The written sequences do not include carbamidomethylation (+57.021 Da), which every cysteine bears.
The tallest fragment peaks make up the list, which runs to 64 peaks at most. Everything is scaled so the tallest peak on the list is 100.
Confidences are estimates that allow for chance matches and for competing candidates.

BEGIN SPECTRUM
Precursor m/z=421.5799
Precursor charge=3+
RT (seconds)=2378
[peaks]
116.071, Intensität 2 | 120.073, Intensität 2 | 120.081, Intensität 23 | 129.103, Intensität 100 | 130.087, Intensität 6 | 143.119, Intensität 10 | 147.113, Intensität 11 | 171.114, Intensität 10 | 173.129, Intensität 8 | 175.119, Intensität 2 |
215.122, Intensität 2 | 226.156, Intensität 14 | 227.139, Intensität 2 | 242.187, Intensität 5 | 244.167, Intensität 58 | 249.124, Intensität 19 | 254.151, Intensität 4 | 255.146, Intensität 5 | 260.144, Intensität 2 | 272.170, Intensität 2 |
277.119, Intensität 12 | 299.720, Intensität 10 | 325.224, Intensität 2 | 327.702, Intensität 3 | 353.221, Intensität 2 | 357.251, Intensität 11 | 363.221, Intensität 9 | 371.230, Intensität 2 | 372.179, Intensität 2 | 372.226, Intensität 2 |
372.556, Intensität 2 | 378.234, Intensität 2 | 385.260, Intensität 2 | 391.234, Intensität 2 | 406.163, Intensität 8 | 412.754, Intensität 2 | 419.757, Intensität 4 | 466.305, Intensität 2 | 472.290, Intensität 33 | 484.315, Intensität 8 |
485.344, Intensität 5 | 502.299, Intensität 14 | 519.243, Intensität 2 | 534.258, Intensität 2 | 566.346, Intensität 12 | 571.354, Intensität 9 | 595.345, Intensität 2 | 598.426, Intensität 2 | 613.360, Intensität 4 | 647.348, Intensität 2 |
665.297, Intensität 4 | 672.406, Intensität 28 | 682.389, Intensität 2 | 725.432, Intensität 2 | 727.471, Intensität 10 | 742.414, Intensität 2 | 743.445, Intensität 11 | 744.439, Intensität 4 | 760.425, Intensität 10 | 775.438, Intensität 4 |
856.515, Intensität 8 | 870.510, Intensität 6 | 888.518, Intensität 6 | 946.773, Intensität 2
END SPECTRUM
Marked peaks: 147.113 -> y1 +K, 244.167 -> y2 +P, 357.251 -> y3 +I, 485.344 -> y4 +K, 598.426 -> y5 +L, 299.720 -> y5++, 727.471 -> y6 +E, 856.515 -> y7 +E, 502.299 -> y8++ +F, 566.346 -> y9++ +K, 260.144 -> b2 +MK, 665.297 -> b5 +FEE, 129.103 -> y1-H2O, 130.087 -> y1-NH3, 226.156 -> y2-H2O, 227.139 -> y2-NH3, 419.757 -> y7-H2O++, 353.221 -> int ELK-H2O, 371.230 -> int ELK, 372.179 -> int EEL, 406.163 -> int FEE, 484.315 -> int ELKI, 519.243 -> int FEEL, 534.258 -> int KFEE, 120.081 -> imm F
Possible peptides:
1. MKFEELKIPK, very high, 99%
Modified residues: none
Elemental formula: C59H99N13O15S
Error: +5.9 ppm
Matched intensity: 58%
Protein: Ubiquitin domain-containing protein 2 (UBTD2, Q8WUN7)
Position in protein: 205-214
Organism: Homo sapiens
Order not fixed by the main ion series: none

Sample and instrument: The sample was taken from Homo sapiens. Digestion protease: trypsin. Dissociation method: HCD.